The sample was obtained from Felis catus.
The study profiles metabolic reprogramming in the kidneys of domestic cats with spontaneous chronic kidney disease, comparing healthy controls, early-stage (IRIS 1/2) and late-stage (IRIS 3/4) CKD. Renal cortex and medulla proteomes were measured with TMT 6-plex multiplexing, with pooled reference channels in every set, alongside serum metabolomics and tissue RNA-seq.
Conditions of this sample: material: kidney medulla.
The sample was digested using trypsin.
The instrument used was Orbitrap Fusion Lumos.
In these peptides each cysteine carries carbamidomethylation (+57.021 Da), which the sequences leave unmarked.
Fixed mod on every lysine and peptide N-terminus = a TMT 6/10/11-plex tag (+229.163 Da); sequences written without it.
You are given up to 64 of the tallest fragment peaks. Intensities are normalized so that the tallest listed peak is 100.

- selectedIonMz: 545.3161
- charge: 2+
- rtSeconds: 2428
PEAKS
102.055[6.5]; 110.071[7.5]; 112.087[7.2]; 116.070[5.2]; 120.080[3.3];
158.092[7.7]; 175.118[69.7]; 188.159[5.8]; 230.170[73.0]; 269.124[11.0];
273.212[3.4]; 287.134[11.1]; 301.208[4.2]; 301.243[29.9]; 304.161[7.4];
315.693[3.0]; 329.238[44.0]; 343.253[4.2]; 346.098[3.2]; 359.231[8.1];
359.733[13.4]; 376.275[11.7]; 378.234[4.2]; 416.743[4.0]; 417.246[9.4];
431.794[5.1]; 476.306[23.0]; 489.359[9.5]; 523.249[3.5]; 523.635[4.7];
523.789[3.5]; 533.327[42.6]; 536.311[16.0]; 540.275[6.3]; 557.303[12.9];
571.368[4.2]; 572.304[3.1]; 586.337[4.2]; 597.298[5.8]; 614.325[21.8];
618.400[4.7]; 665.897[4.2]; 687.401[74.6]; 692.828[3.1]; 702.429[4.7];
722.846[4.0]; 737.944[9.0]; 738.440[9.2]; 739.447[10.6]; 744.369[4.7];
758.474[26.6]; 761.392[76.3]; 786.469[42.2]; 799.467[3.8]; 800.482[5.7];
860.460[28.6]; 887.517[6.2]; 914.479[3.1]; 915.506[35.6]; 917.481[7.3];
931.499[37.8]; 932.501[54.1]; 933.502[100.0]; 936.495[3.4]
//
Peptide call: VFGPGVER
Reliability: confident, 99%
Modified residues: only the fixed ones; Molecular formula: C47[13C]4H81N12[15N]O13; Calculated mass: 1088.6181 Da; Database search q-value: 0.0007; Observed mass: 1088.618 Da
What each peak is: 102.055 = imm E, 112.087 = imm R-NH3, 120.080 = imm F, 158.092 = y1-NH3, 175.118 = y1, 230.170 = cleaved tag, 287.134 = y2-NH3, 301.243 = a1, 304.161 = y2, 329.238 = b1, 476.306 = b2, 533.327 = b3, 536.311 = parent-H2O++, 540.275 = y5-NH3, 557.303 = y5, 597.298 = y6-NH3, 614.325 = y6, 687.401 = b5, 744.369 = y7-NH3, 758.474 = a6, 761.392 = y7, 786.469 = b6, 887.517 = a7, 915.506 = b7